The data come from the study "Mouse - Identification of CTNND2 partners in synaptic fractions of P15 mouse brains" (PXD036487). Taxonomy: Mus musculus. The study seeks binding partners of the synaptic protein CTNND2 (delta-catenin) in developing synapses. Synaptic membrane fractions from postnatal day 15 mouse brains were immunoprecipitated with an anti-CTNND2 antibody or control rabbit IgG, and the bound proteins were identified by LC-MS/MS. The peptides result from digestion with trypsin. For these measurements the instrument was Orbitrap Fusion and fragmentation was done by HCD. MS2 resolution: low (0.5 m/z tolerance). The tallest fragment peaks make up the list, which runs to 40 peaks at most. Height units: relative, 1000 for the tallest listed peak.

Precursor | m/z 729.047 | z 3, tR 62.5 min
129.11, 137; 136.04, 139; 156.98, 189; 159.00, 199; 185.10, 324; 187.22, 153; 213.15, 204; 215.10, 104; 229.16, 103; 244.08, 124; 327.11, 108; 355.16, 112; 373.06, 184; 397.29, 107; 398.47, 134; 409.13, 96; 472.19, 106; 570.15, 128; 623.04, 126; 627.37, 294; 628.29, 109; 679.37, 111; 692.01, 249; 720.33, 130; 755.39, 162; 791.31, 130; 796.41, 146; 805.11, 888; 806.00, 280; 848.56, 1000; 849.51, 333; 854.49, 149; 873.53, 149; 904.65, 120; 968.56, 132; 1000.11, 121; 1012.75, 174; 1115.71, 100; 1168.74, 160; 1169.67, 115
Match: EGCTVSPETISLNVKGPGLQR 99%
Formula: C92H157N27O32S; Monoisotopic mass: 2184.1209 Da; Observed mass: 2184.119 Da
Peak identities:
- 848.56: y16 2+
- 805.11: y15 2+
- 627.37: y6
- 692.01: y13 2+
- 159.00: a2
- 373.06: b4-H2O
- 755.39: y7
- 1168.74: y11
- 854.49: y8
- 968.56: y9
- 570.15: y5
- 1000.11: y19 2+
- 1169.67: y11 isotope
- 628.29: y6 isotope
- 472.19: b5-H2O